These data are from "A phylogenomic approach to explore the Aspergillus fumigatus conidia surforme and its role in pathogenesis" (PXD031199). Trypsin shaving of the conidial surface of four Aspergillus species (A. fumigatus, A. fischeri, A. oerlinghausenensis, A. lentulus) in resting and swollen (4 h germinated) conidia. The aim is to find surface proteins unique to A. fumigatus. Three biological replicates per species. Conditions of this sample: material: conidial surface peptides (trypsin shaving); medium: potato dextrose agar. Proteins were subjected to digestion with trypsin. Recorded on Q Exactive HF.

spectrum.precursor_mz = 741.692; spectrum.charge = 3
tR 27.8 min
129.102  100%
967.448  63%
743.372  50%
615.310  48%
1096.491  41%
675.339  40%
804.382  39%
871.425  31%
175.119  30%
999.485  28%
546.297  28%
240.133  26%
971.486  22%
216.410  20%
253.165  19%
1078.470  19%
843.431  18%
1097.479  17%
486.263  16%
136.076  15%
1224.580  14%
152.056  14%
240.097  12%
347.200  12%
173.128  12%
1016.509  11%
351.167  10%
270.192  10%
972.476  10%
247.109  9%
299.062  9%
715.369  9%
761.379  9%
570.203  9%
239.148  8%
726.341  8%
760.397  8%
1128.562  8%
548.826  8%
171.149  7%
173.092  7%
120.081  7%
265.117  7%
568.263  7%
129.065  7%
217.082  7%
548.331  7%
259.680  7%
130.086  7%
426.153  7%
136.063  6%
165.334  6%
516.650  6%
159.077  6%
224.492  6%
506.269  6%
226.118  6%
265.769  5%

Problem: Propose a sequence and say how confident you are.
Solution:
1. LRSEEQQQKEYEEAQTAR (99%)

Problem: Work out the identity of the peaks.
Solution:
- y8, 967.448
- b6, 743.372
- b5, 615.310
- y9, 1096.491
- y6, 675.339
- y7, 804.382
- b7, 871.425
- y1, 175.119
- b8, 999.485
- y5, 546.297
- a8, 971.486
- b2-NH3, 253.165
- y9-H2O, 1078.470
- a7, 843.431
- b4, 486.263
- imm(Y), 136.076
- y10, 1224.580
- y3, 347.200
- b2, 270.192
- a6, 715.369
- b6-NH3, 726.341
- internal TA, 173.092
- internal SE, 217.082

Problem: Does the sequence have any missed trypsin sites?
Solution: The peptide has 2, after R2 and K9.

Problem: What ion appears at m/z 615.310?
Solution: m/z: 615.310 | Ion: b5 | Description: the first 5 residues (LRSEE), charge 1+